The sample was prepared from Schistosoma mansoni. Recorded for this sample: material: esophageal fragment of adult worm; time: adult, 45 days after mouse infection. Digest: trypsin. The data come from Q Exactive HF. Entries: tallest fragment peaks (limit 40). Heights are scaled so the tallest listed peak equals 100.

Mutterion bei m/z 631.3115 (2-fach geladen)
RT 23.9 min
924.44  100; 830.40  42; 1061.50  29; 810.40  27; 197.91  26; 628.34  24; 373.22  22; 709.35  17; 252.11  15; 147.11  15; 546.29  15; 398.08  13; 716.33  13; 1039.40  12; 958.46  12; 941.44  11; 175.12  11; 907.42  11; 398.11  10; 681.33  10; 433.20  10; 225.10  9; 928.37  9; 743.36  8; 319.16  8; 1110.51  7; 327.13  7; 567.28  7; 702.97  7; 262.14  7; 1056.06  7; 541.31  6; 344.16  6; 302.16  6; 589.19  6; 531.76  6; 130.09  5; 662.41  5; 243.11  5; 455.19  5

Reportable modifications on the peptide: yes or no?
No, none to report.

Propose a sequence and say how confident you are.
LSHNTYLNGDK - 99%

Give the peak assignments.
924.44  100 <y8>; 830.40  42 <unassigned>; 1061.50  29 <y9>; 810.40  27 <y7>; 197.91  26 <unassigned>; 628.34  24 <unassigned>; 373.22  22 <unassigned>; 709.35  17 <y6>; 252.11  15 <int. HN>; 147.11  15 <y1>; 546.29  15 <y5>; 398.08  13 <unassigned>; 716.33  13 <b6>; 1039.40  12 <unassigned>; 958.46  12 <unassigned>; 941.44  11 <unassigned>; 175.12  11 <unassigned>; 907.42  11 <y8-17>; 398.11  10 <unassigned>; 681.33  10 <unassigned>; 433.20  10 <y4>; 225.10  9 <int. SH>; 928.37  9 <unassigned>; 743.36  8 <unassigned>; 319.16  8 <y3>; 1110.51  7 <unassigned>; 327.13  7 <unassigned>; 567.28  7 <unassigned>; 702.97  7 <unassigned>; 262.14  7 <y2>; 1056.06  7 <unassigned>; 541.31  6 <unassigned>; 344.16  6 <unassigned>; 302.16  6 <unassigned>; 589.19  6 <unassigned>; 531.76  6 <unassigned>; 130.09  5 <y1-17>; 662.41  5 <unassigned>; 243.11  5 <unassigned>; 455.19  5 <unassigned>

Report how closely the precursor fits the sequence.
That is an error of -1.1 ppm, since the calculated m/z is 631.3122.

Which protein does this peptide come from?
Glutathione S-transferase class-mu 26 kDa isozyme (Smp_102070, P35661), residues 137 to 147 (other genes whose proteins hold it: 1).

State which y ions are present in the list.
y1, y2, y3, y4, y5, y6, y7, y8 and y9.

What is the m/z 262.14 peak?
The peak at m/z 262.14 is assigned to y2, which represents the last 2 residues (DK), charge 1+.